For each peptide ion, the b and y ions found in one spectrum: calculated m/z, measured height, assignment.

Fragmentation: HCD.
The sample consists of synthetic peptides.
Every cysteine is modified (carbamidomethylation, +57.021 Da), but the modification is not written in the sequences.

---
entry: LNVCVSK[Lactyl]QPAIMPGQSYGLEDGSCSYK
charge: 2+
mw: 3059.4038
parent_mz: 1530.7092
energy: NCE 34
mz_array: [147.11, 228.13, 310.18, 327.20, 397.21, 1115.47]
intensity_array: [118, 1000, 113, 840, 162, 242]
ion: ["y1", "b2", "y2", "b3", "y3", "y10"]

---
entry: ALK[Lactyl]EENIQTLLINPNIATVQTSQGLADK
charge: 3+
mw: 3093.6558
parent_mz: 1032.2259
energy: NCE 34
mz_array: [147.11, 185.13, 262.14, 333.18, 385.24, 446.26, 499.76, 503.28, 514.29, 550.29, 631.34, 643.33, 718.37, 757.37, 771.91, 819.42, 870.46, 947.48, 998.52, 1046.55, 1099.56, 1147.60, 1212.65, 1218.63, 1325.73, 1331.72, 1445.76, 1542.81, 1656.86]
intensity_array: [248, 151, 161, 311, 571, 59, 89, 283, 203, 210, 139, 135, 373, 303, 134, 506, 595, 666, 102, 456, 165, 717, 210, 1000, 112, 220, 110, 596, 283]
ion: ["y1", "b2", "y2", "y3", "b3", "y4", "b8++", "y5", "b4", "b9++", "y6", "b5", "y7", "b6", "y15++", "y8", "b7", "y9", "b8", "y10", "b9", "y11", "b10", "y12", "b11", "y13", "y14", "y15", "y16"]

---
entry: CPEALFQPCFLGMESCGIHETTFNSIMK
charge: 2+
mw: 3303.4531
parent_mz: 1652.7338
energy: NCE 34
mz_array: [147.11, 278.15, 592.31, 1070.52, 1207.58]
intensity_array: [415, 486, 702, 882, 1000]
ion: ["y1", "y2", "y5", "y9", "y10"]

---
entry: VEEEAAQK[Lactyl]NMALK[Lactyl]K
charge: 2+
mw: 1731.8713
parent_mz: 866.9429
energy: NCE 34
mz_array: [147.11, 229.12, 347.23, 358.16, 460.31, 487.20, 531.35, 558.24, 662.39, 776.43, 976.55, 1104.61, 1175.65, 1246.68, 1375.72, 1504.77]
intensity_array: [576, 971, 1000, 343, 499, 141, 422, 195, 294, 757, 584, 482, 715, 419, 145, 148]
ion: ["y1", "b2", "y2", "b3", "y3", "b4", "y4", "b5", "y5", "y6", "y7", "y8", "y9", "y10", "y11", "y12"]